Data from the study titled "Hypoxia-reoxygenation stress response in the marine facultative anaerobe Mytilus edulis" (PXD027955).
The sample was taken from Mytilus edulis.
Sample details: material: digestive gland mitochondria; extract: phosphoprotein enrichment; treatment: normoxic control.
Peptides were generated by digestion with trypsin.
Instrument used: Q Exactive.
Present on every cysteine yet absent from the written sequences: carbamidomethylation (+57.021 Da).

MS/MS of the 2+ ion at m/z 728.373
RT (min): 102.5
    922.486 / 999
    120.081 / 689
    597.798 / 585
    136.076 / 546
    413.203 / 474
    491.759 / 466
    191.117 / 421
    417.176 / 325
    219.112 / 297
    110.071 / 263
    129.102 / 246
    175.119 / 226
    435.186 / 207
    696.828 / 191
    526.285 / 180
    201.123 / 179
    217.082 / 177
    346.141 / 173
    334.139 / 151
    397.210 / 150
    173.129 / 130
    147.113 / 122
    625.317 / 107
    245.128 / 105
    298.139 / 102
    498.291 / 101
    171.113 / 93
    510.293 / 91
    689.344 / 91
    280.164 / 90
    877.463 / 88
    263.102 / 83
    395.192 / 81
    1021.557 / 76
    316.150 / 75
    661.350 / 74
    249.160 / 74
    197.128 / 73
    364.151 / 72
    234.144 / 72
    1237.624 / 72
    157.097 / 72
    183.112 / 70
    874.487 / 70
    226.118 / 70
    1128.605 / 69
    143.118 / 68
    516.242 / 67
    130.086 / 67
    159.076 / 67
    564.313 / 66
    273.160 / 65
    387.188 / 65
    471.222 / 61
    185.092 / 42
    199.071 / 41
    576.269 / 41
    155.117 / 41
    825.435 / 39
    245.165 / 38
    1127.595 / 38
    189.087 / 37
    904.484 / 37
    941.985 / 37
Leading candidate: AFDTVPSIDIYSK
Posterior probability: 99%
Also possible: none
Chemical formula: C67H102N14O22 | Theoretical neutral mass: 1454.7293 Da | Share of listed intensity explained: 68% | Bond coverage: 10 of 12 | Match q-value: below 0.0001 | Residues whose order the peaks leave open: A1-F2, S7-I8
Fragment annotation: 120.081 (Imm-F), 129.102 (y1-H2O), 130.086 (y1-NH3), 136.076 (Imm-Y), 147.113 (y1), 157.097 (int(PS-CO)), 173.129 (int(TV-CO)), 183.112 (int(TV-H2O)), 185.092 (int(PS)), 189.087 (int(DT-CO)), 191.117 (a2), 197.128 (int(VP)), 199.071 (int(DT-H2O)), 201.123 (int(TV)), 217.082 (int(DT)), 219.112 (b2), 234.144 (y2), 263.102 (int(FD)), 298.139 (int(DTV-H2O)), 316.150 (int(DTV)), 334.139 (b3), 346.141 (int(FDT-H2O)), 364.151 (int(FDT)), 397.210 (y3), 413.203 (int(DTVP)), 417.176 (b4-H2O), 435.186 (b4), 510.293 (y4), 516.242 (b5-H2O), 526.285 (int(PSIDI)), 625.317 (y5), 689.344 (int(PSIDIY)), 825.435 (y7), 904.484 (y8-H2O), 922.486 (y8), 1021.557 (y9), 1237.624 (y11)